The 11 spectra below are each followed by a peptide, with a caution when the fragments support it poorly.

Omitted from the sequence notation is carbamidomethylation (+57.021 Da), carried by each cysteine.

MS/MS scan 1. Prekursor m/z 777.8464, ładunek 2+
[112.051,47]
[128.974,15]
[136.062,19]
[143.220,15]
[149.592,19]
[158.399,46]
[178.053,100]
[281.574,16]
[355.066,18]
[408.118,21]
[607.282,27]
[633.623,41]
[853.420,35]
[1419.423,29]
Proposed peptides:
1) ANENGESFVAM(ox)VDR 60%
2) another sequence or form 40%
Measured neutral mass: 1553.678 Da
Explained peaks:
- y5, 607.282
- y7, 853.420

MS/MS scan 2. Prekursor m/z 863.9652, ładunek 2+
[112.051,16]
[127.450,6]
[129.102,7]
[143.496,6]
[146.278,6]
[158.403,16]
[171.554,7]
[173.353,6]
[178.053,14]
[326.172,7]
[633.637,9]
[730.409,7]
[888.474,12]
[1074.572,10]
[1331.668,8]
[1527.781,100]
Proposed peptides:
1) KAPVEQWSAGATGLGVR 90%
Measured neutral mass: 1725.916 Da
Explained peaks:
- y8, 730.409
- y10, 888.474
- y11, 1074.572
- y13, 1331.668
- y15, 1527.781

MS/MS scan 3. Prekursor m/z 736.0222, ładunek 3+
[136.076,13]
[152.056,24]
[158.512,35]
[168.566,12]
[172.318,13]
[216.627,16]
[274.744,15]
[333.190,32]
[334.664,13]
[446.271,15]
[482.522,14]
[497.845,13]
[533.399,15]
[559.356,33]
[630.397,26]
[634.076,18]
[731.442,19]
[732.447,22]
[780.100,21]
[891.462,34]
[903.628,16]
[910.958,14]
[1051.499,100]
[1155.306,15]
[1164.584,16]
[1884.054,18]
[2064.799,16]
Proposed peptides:
1) INNAGAANAMNLCCTALLASR 90%
Measured neutral mass: 2205.045 Da
Explained peaks:
- y3, 333.190
- y4, 446.271
- y5, 559.356
- y6, 630.397
- y7, 731.442
- y8, 891.462
- y9, 1051.499
- y10, 1164.584

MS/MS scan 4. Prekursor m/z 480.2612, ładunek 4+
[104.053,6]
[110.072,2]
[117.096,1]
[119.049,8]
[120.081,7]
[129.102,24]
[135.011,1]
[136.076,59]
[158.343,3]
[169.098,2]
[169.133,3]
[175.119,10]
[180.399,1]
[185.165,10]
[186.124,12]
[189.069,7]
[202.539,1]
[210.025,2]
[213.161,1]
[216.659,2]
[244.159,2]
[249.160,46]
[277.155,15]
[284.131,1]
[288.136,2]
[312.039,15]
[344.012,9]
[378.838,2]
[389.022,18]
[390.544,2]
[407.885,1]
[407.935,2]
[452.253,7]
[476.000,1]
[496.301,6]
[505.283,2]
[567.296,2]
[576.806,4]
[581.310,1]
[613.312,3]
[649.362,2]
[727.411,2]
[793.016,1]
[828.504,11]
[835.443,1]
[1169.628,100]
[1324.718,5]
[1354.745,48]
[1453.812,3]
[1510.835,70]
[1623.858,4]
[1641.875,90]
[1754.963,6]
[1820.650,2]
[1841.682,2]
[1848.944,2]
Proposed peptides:
1) YLMGVGKPEDLVEGVRR 99%
Measured neutral mass: 1917.016 Da
Explained peaks:
- y1, 175.119
- y4^2, 244.159
- y7, 828.504
- y10, 1169.628
- y10^3, 390.544
- y11^2, 649.362
- y12, 1354.745
- y12^3, 452.253
- y13, 1453.812
- y13^2, 727.411
- y14, 1510.835
- y15, 1641.875
- y16, 1754.963
- b2, 277.155
- y10-NH3^2, 576.806
- y15-H2O, 1623.858
- a2, 249.160
- p-NH3^4, 476.000
- internal LV-CO, 185.165
- internal GK, 186.124
- internal MG, 189.069
- internal LV, 213.161
- internal MGV, 288.136
- imm(M), 104.053
- imm(Y), 136.076

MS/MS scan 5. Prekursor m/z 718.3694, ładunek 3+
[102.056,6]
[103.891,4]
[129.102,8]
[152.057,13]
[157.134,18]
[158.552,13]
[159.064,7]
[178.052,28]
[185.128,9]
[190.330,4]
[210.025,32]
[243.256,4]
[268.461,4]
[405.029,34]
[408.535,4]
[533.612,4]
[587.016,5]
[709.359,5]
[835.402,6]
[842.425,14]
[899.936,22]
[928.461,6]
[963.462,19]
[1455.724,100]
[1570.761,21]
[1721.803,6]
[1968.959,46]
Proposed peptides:
1) AIGIDIDPQAIQASRDNAER 90%
Measured neutral mass: 2152.086 Da
Explained peaks:
- y13, 1455.724
- y14, 1570.761
- y15^2, 842.425
- y16^2, 899.936
- y18, 1968.959
- b2, 185.128
- a2, 157.134
- imm(E), 102.056

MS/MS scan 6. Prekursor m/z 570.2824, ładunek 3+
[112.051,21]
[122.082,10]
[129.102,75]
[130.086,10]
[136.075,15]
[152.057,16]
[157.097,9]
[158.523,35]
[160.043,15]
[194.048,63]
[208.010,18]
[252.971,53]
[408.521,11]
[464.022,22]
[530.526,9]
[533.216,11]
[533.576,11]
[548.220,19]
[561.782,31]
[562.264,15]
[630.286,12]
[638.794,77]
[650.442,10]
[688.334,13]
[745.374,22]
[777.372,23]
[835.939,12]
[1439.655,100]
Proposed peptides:
1) GVIYQGREPNM(ox)AETK 60%
2) another sequence or form 40%
Measured neutral mass: 1707.825 Da
Explained peaks:
- y11^2, 638.794
- y12, 1439.655
- b2, 157.097
- y1-NH3, 130.086
- y11-NH3^2, 630.286
- a2, 129.102
- imm(Y), 136.075

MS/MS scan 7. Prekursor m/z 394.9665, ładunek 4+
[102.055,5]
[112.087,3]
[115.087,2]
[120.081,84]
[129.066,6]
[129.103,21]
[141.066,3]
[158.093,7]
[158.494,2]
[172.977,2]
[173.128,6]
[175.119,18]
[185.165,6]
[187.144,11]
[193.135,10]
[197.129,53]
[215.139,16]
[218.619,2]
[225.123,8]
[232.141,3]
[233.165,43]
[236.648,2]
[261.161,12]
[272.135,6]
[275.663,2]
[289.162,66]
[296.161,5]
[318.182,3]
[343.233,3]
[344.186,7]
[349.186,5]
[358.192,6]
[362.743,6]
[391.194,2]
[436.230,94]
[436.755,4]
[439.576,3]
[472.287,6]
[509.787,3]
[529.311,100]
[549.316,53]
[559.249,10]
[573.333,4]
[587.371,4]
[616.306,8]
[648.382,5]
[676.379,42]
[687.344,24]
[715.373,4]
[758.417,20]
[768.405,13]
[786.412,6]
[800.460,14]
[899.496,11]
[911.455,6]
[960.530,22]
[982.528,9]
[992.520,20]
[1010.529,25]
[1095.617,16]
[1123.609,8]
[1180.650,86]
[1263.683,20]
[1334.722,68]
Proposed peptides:
1) ELASREDKVIFGGR 99%
Measured neutral mass: 1575.837 Da
Explained peaks:
- y1, 175.119
- y2, 232.141
- y3, 289.162
- y4, 436.230
- y4^2, 218.619
- y5, 549.316
- y6, 648.382
- y11, 1263.683
- y12, 1334.722
- y1-NH3, 158.093
- y3-NH3, 272.135
- b2-H2O, 225.123
- b3-H2O, 296.161
- b8-H2O, 911.455
- b9-H2O, 1010.529
- b10-H2O, 1123.609
- a1, 102.055
- a2, 215.139
- internal IF-CO, 233.165
- internal IF, 261.161
- internal IFG, 318.182
- imm(R-NH3), 112.087
- imm(F), 120.081

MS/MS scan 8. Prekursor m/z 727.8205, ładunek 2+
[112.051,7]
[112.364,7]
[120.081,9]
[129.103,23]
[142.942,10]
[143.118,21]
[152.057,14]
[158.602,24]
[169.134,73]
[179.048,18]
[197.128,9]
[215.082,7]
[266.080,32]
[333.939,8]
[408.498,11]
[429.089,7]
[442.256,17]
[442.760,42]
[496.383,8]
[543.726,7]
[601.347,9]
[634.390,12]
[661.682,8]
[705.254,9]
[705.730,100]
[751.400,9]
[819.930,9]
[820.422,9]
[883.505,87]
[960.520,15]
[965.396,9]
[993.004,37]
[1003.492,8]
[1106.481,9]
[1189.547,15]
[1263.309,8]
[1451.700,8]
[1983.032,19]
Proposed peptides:
1) VAFGDSQRQEASC 90%
Measured neutral mass: 1453.626 Da
Explained peaks:
- y1, 179.048
- y2, 266.080
- y8, 965.396
- b11, 1189.547
- a2, 143.118
- imm(F), 120.081

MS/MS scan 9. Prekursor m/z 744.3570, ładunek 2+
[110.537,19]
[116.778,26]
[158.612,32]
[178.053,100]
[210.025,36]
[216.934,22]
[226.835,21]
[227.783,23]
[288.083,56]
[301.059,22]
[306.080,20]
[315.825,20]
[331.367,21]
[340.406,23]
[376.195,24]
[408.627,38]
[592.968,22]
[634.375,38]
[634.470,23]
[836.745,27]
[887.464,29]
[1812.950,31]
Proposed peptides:
1) GDDLAEQAQALSNR 60%
2) another sequence or form 40%
Measured neutral mass: 1486.699 Da
Explained peaks:
- y3, 376.195
- y8, 887.464
- b3, 288.083

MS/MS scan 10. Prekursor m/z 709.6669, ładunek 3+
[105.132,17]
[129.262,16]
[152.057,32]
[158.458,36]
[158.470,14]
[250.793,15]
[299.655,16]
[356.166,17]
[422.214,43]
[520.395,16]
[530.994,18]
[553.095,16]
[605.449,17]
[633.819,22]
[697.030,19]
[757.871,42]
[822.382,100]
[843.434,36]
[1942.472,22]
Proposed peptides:
1) (pyro)-QMLQEMGREPTPEELAER 60%
2) another sequence or form 40%
Measured neutral mass: 2125.979 Da
Explained peaks:
- y7, 843.434
- y7^2, 422.214
- y13^2, 757.871
- y14^2, 822.382
- b3, 356.166

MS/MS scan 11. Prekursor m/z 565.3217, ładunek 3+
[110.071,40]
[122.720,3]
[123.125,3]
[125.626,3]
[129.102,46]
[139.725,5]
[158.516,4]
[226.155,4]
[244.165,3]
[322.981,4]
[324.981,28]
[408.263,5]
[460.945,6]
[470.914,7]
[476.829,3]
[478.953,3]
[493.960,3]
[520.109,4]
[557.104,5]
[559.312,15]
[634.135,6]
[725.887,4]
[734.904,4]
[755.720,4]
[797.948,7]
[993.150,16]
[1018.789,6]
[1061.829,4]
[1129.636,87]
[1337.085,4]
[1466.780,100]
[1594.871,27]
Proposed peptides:
1) VKAQDVQRHPYKPK 60%
2) another sequence or form 40%
Measured neutral mass: 1692.943 Da
Explained peaks:
- y2, 244.165
- y12, 1466.780
- y13, 1594.871
- y13^2, 797.948
- b12^2, 725.887
- y1-H2O, 129.102
- y2-H2O, 226.155
- p-H2O^3, 559.312
- imm(H), 110.071

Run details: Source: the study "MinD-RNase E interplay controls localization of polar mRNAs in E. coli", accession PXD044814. The analysed material came from Escherichia coli. The study asks which proteins localize E. coli mRNAs to the cell poles. Polar transcripts tagged with MS2 binding sites, or an untagged binding-site control, were expressed in a minicell-producing strain. Proteins bound to MS2-GFP were pulled down from purified minicells with anti-GFP and identified by LC-MS/MS. Protein digestion was performed with trypsin. Acquisition instrument: Q Exactive Plus. Multiply charged fragments may be listed at their singly charged m/z, since the data were charge-deconvoluted.